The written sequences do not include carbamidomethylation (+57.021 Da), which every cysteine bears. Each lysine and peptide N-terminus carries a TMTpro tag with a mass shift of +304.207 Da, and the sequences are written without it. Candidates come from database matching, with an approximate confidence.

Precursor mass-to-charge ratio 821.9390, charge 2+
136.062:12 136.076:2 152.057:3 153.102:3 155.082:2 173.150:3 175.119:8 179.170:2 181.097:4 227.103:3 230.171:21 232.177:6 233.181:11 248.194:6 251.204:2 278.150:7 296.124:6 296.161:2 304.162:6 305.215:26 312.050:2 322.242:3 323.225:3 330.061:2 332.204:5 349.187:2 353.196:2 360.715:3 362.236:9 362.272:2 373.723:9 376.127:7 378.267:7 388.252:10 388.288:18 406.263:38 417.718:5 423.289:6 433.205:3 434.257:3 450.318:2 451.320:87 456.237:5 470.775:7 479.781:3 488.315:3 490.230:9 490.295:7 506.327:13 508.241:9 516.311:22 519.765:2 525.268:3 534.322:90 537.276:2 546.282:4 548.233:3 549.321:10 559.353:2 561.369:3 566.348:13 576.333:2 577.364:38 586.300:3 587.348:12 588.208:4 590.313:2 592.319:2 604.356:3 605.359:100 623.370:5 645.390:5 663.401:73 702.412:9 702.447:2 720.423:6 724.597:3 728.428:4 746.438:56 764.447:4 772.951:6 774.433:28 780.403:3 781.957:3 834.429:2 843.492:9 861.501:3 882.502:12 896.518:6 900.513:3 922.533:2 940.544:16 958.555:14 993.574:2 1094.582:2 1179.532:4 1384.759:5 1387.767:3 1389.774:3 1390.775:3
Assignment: TQAPPT[+79.9663]PDK [99%]
Modified residues: phosphorylation on T6; Calculated monoisotopic mass: 1641.8624 Da; Precursor mass error: +0.6 ppm; Bond coverage: 7 of 8; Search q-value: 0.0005
Peak assignments: 305.215 [tag ion] | 373.723 [y4-H3PO4++] | 376.127 [int. PPT[+79.9663]] | 378.267 [a1] | 406.263 [b1] | 451.320 [y1] | 470.775 [y6-H3PO4++] | 506.327 [a2] | 516.311 [b2-H2O] | 519.765 [y6++] | 534.322 [b2] | 546.282 [y7-H2O++] | 549.321 [y2-NH3] | 566.348 [y2] | 577.364 [a3] | 587.348 [b3-H2O] | 588.208 [int. PPT[+79.9663]PD] | 605.359 [b3] | 645.390 [y3-H2O] | 663.401 [y3] | 702.412 [b4] | 746.438 [y4-H3PO4] | 772.951 [precursor-H3PO4++] | 843.492 [y5-H3PO4] | 882.502 [b6-H3PO4] | 940.544 [y6-H3PO4] | 1094.582 [b8-H3PO4]

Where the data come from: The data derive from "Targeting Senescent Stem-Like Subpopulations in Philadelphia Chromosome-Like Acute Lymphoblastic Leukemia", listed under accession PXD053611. Sample species: Mus musculus. Protease used: trypsin. Which instrument and fragmentation? Q Exactive HF and HCD.